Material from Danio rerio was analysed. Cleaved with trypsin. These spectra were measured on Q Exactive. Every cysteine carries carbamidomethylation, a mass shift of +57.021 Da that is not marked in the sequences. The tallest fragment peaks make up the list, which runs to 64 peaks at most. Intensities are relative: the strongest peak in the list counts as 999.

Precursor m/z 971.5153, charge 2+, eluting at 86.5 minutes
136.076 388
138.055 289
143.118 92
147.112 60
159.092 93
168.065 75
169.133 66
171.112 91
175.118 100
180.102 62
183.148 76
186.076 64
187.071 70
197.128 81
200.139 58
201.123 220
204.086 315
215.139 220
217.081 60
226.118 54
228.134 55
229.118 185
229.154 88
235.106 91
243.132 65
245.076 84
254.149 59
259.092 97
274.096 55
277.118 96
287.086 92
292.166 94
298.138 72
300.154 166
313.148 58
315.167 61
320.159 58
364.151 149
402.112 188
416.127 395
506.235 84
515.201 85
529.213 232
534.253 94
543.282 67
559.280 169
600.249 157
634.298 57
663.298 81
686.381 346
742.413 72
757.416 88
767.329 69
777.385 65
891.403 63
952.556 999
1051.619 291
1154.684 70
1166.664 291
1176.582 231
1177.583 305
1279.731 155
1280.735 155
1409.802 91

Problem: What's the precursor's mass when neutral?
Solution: That works out to 1941.016 Da: (m/z − 1.00728) × 2.

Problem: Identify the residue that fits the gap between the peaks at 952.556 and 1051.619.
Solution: The gap is 99.063, which matches valine (V), residue mass 99.068.

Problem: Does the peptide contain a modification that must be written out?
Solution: No modification to report.

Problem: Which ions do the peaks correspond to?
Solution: 952.556 is y9 | 1051.619 is y10 | 1166.664 is y11 | 300.154 is b3 | 1280.735 is y12 M+1 | 1279.731 is y12 | 364.151 is internal ESF | 534.253 is b5 | 143.118 is a2 | 171.112 is b2 | 663.298 is b6 | 742.413 is y7 | 891.403 is b8 | 147.112 is y1

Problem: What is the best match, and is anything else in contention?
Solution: {"IGESFEIDVPISGRPTPK": 0.99}